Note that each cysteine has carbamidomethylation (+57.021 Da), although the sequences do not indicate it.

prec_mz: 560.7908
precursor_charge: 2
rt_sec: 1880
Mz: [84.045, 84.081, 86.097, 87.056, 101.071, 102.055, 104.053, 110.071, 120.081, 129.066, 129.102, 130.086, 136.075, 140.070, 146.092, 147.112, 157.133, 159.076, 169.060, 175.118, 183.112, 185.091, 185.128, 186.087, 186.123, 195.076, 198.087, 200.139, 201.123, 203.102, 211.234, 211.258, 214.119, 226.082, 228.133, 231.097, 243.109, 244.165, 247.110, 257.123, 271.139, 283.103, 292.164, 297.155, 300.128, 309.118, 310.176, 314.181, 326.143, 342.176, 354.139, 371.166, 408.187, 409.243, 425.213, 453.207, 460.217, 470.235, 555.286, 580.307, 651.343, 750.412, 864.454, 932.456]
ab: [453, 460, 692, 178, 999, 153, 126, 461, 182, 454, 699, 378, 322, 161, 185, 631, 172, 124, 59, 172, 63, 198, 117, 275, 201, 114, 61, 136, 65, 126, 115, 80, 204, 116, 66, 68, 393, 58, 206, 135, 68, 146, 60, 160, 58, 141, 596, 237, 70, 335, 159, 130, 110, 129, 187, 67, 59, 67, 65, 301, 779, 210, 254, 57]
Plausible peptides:
1. AGQNVAGNVYK | confident, 99%
Mods: none
Calculated mass: 1119.5673 Da
Precursor error: -0.2 ppm
Explained intensity: 59%
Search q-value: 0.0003
Measured neutral mass: 1119.567 Da
Order taken from the database: A1-G2, G7-N8
Ion assignments:
* 84.045 = imm(Q-NH3)
* 84.081 = imm(K-NH3)
* 87.056 = imm(N)
* 101.071 = a2
* 129.066 = b2
* 129.102 = y1-H2O
* 130.086 = y1-NH3
* 136.075 = imm(Y)
* 147.112 = y1
* 228.133 = internal VAG
* 243.109 = internal AGN
* 257.123 = b3
* 271.139 = internal GNV
* 292.164 = y2-H2O
* 300.128 = internal GQN
* 310.176 = y2
* 342.176 = internal QNV
* 354.139 = b4-NH3
* 371.166 = b4
* 409.243 = y3
* 453.207 = b5-NH3
* 470.235 = b5
* 580.307 = y5
* 651.343 = y6
* 750.412 = y7
* 864.454 = y8

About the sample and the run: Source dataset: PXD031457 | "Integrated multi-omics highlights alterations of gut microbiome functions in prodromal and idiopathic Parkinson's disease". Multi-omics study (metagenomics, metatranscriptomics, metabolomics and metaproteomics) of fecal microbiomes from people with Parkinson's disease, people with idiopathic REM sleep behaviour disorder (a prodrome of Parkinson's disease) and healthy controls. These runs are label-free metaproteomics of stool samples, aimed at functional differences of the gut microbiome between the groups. Sample conditions: organism: human gut metagenome; material: feces. Digestion of the proteins employed trypsin. Instrument = Q Exactive HF.